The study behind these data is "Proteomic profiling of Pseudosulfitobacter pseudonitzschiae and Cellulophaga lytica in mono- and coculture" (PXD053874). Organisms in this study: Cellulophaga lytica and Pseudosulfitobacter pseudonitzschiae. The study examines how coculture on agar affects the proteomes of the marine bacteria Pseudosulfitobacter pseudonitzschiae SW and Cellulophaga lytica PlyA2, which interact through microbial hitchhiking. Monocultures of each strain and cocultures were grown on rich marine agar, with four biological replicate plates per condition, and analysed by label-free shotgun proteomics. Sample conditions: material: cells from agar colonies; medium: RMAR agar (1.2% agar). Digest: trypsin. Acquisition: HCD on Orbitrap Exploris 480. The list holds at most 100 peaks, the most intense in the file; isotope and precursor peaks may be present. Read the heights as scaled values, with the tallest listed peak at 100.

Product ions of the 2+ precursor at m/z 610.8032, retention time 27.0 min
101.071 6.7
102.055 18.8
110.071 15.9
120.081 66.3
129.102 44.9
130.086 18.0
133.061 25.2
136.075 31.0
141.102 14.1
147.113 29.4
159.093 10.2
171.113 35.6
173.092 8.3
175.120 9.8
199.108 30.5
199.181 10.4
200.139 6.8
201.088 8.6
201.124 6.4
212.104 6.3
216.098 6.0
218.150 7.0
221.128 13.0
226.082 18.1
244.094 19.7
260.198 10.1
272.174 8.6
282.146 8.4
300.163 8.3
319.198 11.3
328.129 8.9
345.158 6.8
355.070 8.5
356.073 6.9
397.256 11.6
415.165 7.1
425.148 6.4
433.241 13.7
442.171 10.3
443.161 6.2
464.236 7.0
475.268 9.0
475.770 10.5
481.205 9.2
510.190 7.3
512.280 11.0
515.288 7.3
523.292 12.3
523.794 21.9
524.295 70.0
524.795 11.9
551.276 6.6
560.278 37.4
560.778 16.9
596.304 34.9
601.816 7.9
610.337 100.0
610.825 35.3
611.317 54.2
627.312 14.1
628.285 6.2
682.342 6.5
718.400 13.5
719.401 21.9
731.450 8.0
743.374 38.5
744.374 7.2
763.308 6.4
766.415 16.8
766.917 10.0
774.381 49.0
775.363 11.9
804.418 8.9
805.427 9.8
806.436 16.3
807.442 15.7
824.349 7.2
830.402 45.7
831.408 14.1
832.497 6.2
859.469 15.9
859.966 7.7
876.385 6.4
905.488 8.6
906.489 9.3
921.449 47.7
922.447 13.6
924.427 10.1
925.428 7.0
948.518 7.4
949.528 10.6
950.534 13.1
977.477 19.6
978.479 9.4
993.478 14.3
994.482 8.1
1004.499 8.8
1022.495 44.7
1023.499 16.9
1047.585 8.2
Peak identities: 110.071 -> immonium H; 120.081 -> immonium F; 129.102 -> y1-H2O+; 130.086 -> y1-NH3+; 147.113 -> y1+; 171.113 -> a2+; 199.108 -> b2+; 260.198 -> y2+; 282.146 -> b3-H2O+; 397.256 -> y3+; 481.205 -> b8++; 512.280 -> y4+; 551.276 -> y9-H2O++; 560.278 -> y9++; 560.778 -> y9++ iso1; 627.312 -> y5+; 774.381 -> y6+; 824.349 -> b7+; 921.449 -> y7+; 922.447 -> y7+ iso1; 1022.495 -> y8+; 1023.499 -> y8+ iso1
Matches: {"TPTFFDDHLK": "very strong, 99%"}
PTMs: none; Chemical formula: C57H81N13O17; Theoretical neutral mass: 1219.5873 Da; Precursor error: +3.7 ppm; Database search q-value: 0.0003; Source protein: TonB-dependent receptor plug (Celly_2429, F0RHI0); Position in protein: 365-374; Species: Cellulophaga lytica; Precursor neutral mass: 1219.592 Da; Residues whose order the peaks leave open: none